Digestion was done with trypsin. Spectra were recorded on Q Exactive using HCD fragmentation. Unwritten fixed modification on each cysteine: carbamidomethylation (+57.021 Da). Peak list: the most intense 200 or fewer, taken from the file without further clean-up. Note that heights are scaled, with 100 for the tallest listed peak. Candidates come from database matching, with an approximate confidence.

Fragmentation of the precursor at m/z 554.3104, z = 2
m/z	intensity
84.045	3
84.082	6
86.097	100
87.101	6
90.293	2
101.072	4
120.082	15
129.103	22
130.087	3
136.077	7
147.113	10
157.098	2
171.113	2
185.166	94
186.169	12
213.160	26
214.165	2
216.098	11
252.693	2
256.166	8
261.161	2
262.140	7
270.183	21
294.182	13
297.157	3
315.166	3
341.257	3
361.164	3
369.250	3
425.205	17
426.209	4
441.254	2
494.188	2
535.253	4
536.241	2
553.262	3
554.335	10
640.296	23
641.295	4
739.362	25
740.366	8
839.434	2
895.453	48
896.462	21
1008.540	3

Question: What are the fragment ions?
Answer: y1 +K = 147.11, y2 +D = 262.14, y3 +Y = 425.21, y5 +SQ = 640.30, y6 +V = 739.36, y8 +GV = 895.45, y9 +I = 1008.54, b2 +VI = 213.16, b3 +G = 270.18, b4 +V = 369.25, y1-H2O = 129.10, y1-NH3 = 130.09, y4-H2O = 535.25, y4-NH3 = 536.24, a2 = 185.17, a4 = 341.26, GV internal = 157.10, IG internal = 171.11, SQ internal = 216.10, GVV internal = 256.17, VSQ-H2O internal = 297.16, VSQ internal = 315.17, SQYD internal = 494.19, Q-NH3 immonium = 84.05, K-NH3 immonium = 84.08, L/I immonium = 86.10, Q immonium = 101.07, Y immonium = 136.08, L/I immonium iso1 = 87.10, a2 iso1 = 186.17, b2 iso1 = 214.17, y3 iso1 = 426.21, y5 iso1 = 641.30, y6 iso1 = 740.37, y8 iso1 = 896.46

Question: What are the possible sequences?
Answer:
1. VIGVVSQYDK (99%)

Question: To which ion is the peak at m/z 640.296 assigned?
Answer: The ion observed at m/z 640.296 is y5. It represents the last 5 residues (SQYDK), charge 1+.